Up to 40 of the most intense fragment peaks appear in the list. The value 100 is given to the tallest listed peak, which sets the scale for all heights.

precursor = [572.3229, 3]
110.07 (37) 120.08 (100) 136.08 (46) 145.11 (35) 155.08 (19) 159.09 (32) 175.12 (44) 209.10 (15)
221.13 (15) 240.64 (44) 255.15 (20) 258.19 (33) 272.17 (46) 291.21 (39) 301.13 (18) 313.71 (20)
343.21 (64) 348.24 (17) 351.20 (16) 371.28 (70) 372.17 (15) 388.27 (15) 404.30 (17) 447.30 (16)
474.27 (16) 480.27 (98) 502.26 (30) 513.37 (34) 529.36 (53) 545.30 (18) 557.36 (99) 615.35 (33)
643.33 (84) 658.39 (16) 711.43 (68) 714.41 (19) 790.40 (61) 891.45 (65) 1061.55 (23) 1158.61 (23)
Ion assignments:
175.12 → y1 +R
272.17 → y2 +P
343.21 → y3 +A
480.27 → y4 +H
240.64 → y4^2
643.33 → y5 +Y
790.40 → y6 +F
891.45 → y7 +T
1061.55 → y9 +GL
1158.61 → y10 +P
258.19 → b1 +(itraq4)-L
371.28 → b2 +L
557.36 → b3 +W
711.43 → b5 +PG
255.15 → y2-17
529.36 → a3
155.08 → int PG
209.10 → int HA
301.13 → int YH
372.17 → int YHA
110.07 → imm(H)
120.08 → imm(F)
136.08 → imm(Y)
159.09 → imm(W)
145.11 → intact tag
Potential peptides:
- (itraq4)-LLWPGLTFYHAPR, 99%
Theoretical neutral mass: 1713.9477 Da | Mass error: -0.5 ppm | Share of listed intensity explained: 79% | Observed mass: 1713.947 Da | Peptide ends: one end was not made by the enzyme | Order not shown by the fragments: none

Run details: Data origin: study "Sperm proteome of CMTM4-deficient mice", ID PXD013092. Sample from Mus musculus. Sample conditions: material: sperm; itraq mix: Cmtm4 knockout and wild type. Digested with trypsin. The mass spectrometer used for acquisition was Q Exactive.